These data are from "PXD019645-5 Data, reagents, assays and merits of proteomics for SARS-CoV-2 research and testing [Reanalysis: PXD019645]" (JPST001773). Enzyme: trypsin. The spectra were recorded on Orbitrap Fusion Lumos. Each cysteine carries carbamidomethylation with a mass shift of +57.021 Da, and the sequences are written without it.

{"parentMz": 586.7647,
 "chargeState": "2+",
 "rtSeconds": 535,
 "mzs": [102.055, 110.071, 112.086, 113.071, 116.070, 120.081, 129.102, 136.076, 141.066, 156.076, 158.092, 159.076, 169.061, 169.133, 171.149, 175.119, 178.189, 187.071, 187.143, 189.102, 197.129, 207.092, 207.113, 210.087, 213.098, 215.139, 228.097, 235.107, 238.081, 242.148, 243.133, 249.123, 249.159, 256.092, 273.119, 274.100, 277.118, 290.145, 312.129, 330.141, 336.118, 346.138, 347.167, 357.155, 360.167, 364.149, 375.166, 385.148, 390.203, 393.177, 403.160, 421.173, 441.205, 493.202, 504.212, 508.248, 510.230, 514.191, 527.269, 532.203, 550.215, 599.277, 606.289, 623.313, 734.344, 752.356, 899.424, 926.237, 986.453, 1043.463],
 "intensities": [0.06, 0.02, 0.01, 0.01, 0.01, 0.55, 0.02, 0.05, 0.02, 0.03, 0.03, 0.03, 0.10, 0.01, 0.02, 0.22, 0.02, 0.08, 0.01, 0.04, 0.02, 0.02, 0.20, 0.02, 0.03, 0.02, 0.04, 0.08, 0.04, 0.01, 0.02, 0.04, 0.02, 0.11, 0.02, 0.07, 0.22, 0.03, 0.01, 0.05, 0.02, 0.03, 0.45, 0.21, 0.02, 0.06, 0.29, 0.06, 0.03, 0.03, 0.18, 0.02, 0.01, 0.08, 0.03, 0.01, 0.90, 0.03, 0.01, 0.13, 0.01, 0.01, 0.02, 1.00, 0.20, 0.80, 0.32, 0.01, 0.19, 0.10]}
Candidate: EGSFELYGDR, probability 99%
Molecular formula: C51H73N13O19; Calculated mass: 1171.5146 Da; Mass error: +0.2 ppm; Matched intensity: 84%; Neutral mass: 1171.515 Da
Interpreted peaks: 102.055 [a1], 112.086 [Imm-R-NH3], 120.081 [Imm-F], 136.076 [Imm-Y], 158.092 [y1-NH3], 159.076 [a2], 169.061 [b2-H2O], 175.119 [y1], 187.071 [b2], 207.113 [internal SF-CO], 215.139 [internal EL-CO], 235.107 [internal SF], 243.133 [internal EL], 249.123 [internal FE-CO], 256.092 [b3-H2O], 273.119 [y2-NH3], 274.100 [b3], 277.118 [internal FE], 290.145 [y2], 330.141 [y3-NH3], 336.118 [internal YGD], 346.138 [internal SFE-H2O], 347.167 [y3], 364.149 [internal SFE], 390.203 [internal FEL], 393.177 [a4], 403.160 [b4-H2O], 421.173 [b4], 493.202 [y4-NH3], 510.230 [y4], 532.203 [b5-H2O], 550.215 [b5], 606.289 [y5-NH3], 623.313 [y5], 734.344 [y6-H2O], 752.356 [y6], 899.424 [y7], 986.453 [y8]